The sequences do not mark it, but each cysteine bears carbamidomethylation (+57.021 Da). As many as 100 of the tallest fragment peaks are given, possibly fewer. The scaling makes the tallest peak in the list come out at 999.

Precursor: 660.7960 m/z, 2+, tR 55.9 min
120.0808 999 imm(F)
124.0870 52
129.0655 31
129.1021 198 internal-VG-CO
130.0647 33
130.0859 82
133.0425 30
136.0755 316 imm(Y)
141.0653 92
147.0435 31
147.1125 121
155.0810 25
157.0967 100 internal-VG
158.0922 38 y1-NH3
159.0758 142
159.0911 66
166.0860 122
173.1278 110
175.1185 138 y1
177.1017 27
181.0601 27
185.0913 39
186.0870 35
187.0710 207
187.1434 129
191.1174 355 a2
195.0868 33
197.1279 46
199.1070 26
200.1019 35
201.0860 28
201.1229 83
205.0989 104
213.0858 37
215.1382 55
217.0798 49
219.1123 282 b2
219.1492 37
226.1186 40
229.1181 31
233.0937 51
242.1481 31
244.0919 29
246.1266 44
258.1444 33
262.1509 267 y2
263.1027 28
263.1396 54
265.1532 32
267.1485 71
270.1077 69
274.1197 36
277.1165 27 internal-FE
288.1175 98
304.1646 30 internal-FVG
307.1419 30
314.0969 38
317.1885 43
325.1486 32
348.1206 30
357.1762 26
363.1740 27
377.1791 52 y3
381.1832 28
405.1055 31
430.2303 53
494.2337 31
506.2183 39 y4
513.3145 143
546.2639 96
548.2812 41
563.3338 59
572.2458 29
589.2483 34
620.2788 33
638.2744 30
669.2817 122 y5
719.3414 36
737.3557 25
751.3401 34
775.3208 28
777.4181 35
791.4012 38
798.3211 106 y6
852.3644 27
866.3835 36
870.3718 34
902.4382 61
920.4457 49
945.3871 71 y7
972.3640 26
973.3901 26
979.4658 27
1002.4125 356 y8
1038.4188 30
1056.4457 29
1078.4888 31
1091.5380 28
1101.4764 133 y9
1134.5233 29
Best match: AFVGFEYEDSR at M+1
Posterior probability: 0.90
Other candidates: none
Mods: none; Molecular formula: C60H82N14O20; Monoisotopic mass: 1318.5830 Da; Explained intensity: 47%; Neutral mass: 1319.577 Da (M+1 peak)

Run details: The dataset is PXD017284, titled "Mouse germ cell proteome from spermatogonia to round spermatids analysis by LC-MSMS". The analysed material came from Mus musculus. Sample details: material: male germ cells; time: round spermatids; fraction: fraction 1. Enzymatic digestion was performed using trypsin. Mass spectrometer Q Exactive HF, fragmentation HCD.